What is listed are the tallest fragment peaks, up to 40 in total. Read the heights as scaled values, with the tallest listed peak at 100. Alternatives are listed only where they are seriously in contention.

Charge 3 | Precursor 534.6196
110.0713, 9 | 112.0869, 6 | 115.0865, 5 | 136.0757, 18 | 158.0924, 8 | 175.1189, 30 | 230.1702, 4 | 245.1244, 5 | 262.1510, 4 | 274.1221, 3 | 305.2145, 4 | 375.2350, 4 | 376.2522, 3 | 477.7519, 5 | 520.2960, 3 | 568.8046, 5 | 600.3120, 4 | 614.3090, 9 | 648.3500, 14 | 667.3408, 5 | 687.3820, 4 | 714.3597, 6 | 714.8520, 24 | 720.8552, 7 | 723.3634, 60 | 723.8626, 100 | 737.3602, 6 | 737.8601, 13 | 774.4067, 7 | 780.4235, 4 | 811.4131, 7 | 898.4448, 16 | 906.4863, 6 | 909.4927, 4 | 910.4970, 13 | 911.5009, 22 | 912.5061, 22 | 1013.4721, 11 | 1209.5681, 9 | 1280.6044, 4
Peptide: [TMTpro]-AGRDSYLC[Carbamidomethyl]LSR
P(correct): 0.99
Other contenders: -
Mods: a TMTpro tag on the N-terminus and carbamidomethylation on C8
Monoisotopic mass: 1600.8316 Da
Precursor error: +3.3 ppm
Share of listed intensity explained: 32%
Cleavages seen: 8 of 10
Source protein: Leucine-rich repeat LGI family member 3 (Lgi3, Q8K406)
Taxon: Mus musculus
Precursor neutral mass: 1600.837 Da
Residues the ladder does not order: G2-R3, L7-C8
Explained peaks: 112.0869 [Imm-R-NH3], 136.0757 [Imm-Y], 158.0924 [y1-NH3+], 175.1189 [y1+], 245.1244 [y2-NH3+], 262.1510 [y2+], 305.2145 [whole tag], 375.2350 [y3+], 376.2522 [b1+], 477.7519 [b6++], 614.3090 [b8++], 648.3500 [y5+], 774.4067 [b5-NH3+], 811.4131 [y6+], 898.4448 [y7+], 1013.4721 [y8+], 1209.5681 [y10-NH3+]

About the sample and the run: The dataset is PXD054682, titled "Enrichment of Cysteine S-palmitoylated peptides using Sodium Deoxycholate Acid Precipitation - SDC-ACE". The study's record names Acyrthosiphon pisum and Mus musculus. Recorded for this sample: material: tissue membrane protein fraction (pooled TMT mix of six tissues); tmt channels: kidney, heart, brain, liver, brown adipose tissue, white adipose tissue (2 replicates each), tissue mixture; extract: SDC-ACE enriched de-palmitoylated peptides; method: TMTpro labelling, high pH RP fractionation, Orbitrap Exploris 480, HCD; fraction: high pH fraction 04. Proteolysis: trypsin. The method of fragmentation was HCD.